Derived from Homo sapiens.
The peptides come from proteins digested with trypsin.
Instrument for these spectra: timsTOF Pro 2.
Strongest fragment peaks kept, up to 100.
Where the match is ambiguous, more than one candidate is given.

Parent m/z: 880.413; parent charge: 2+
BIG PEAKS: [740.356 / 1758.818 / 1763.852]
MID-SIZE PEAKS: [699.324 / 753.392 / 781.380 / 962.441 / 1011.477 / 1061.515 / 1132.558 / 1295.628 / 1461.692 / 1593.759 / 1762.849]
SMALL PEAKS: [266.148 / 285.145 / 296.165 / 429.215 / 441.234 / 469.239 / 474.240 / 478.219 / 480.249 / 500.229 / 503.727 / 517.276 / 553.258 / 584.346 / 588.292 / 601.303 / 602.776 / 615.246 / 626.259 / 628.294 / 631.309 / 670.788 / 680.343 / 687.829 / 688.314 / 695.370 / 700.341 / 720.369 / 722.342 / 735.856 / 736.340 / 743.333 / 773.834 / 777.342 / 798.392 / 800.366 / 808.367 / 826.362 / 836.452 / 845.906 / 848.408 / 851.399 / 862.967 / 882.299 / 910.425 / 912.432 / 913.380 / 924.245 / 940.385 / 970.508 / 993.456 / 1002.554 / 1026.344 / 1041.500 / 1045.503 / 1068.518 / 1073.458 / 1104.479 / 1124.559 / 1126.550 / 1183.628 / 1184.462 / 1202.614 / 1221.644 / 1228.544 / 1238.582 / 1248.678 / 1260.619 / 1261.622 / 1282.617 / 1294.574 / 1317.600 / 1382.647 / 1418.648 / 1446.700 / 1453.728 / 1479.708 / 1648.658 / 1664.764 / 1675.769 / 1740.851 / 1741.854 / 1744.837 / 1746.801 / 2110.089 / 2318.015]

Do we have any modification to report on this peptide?
Negative.

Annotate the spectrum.
- 478.219: y4
- 848.408: y7 +EQL
- 962.441: y8 +N
- 1061.515: y9 +V
- 1132.558: y10 +A
- 1260.619: y11 +Q
- 1446.700: y13 +DA
- 500.229: b5
- 628.294: b6 +Q
- 699.324: b7 +A
- 798.392: b8 +V
- 912.432: b9 +N
- 1041.500: b10 +E
- 1282.617: b12 +QL
- 296.165: b3-H2O
- 781.380: b8-NH3
- 1261.622: y11 M+1

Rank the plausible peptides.
ALEDAQAVNEQLSSER, 90%

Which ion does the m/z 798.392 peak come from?
The annotation at m/z 798.392 is b8, which stands for the first 8 residues (ALEDAQAV), charge 1+.